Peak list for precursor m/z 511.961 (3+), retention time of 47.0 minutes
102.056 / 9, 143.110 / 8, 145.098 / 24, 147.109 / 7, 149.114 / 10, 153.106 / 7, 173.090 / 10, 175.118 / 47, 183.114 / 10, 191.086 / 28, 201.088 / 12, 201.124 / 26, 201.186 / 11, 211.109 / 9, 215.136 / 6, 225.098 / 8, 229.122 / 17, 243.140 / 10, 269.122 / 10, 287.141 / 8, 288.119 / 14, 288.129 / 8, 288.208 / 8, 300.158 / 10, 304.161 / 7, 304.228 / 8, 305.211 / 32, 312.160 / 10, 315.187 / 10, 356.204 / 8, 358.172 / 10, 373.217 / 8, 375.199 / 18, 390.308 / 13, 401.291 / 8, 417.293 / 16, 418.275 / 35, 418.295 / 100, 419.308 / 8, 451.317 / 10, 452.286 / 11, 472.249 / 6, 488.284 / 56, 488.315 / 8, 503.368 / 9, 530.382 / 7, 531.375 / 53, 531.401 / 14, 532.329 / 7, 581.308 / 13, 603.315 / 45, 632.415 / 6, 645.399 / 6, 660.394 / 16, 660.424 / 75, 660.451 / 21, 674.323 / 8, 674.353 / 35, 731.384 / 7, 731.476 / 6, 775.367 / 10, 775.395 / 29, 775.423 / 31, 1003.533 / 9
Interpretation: [iTRAQ8plex]-LLEVTADLAER
Match confidence: 99%
PTMs: an iTRAQ 8-plex tag on the N-terminus | Calculated mass: 1532.8717 Da | Share of listed intensity explained: 57% | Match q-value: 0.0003 | Source protein: Calponin-homology (CH) domain-containing protein (SMTN, A0ABI7ZSC8) | Protein positions: 17-27 | Protein's organism: Felis catus
Assigned peaks:
102.056 / 9 [imm E], 143.110 / 8 [none], 145.098 / 24 [internal TA-CO], 147.109 / 7 [none], 149.114 / 10 [none], 153.106 / 7 [none], 173.090 / 10 [internal TA], 175.118 / 47 [y1+], 183.114 / 10 [internal VT-H2O], 191.086 / 28 [none], 201.088 / 12 [internal AE], 201.124 / 26 [internal VT], 201.186 / 11 [none], 211.109 / 9 [none], 215.136 / 6 [none], 225.098 / 8 [none], 229.122 / 17 [none], 243.140 / 10 [none], 269.122 / 10 [none], 287.141 / 8 [none], 288.119 / 14 [internal TAD], 288.129 / 8 [none], 288.208 / 8 [none], 300.158 / 10 [internal ADL], 304.161 / 7 [y2+], 304.228 / 8 [none], 305.211 / 32 [whole tag], 312.160 / 10 [none], 315.187 / 10 [none], 356.204 / 8 [none], 358.172 / 10 [y3-NH3+], 373.217 / 8 [none], 375.199 / 18 [y3+], 390.308 / 13 [a1+], 401.291 / 8 [none], 417.293 / 16 [none], 418.275 / 35 [none], 418.295 / 100 [b1+], 419.308 / 8 [none], 451.317 / 10 [none], 452.286 / 11 [none], 472.249 / 6 [none], 488.284 / 56 [y4+], 488.315 / 8 [none], 503.368 / 9 [none], 530.382 / 7 [none], 531.375 / 53 [b2+], 531.401 / 14 [none], 532.329 / 7 [none], 581.308 / 13 [none], 603.315 / 45 [y5+], 632.415 / 6 [none], 645.399 / 6 [none], 660.394 / 16 [none], 660.424 / 75 [b3+], 660.451 / 21 [none], 674.323 / 8 [none], 674.353 / 35 [y6+], 731.384 / 7 [none], 731.476 / 6 [none], 775.367 / 10 [none], 775.395 / 29 [y7+], 775.423 / 31 [none], 1003.533 / 9 [none]

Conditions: The biological source of the sample is Felis catus. Sample details: time: 7 days post-infection. Proteolytic enzyme: trypsin. The spectra were recorded on TripleTOF 5600.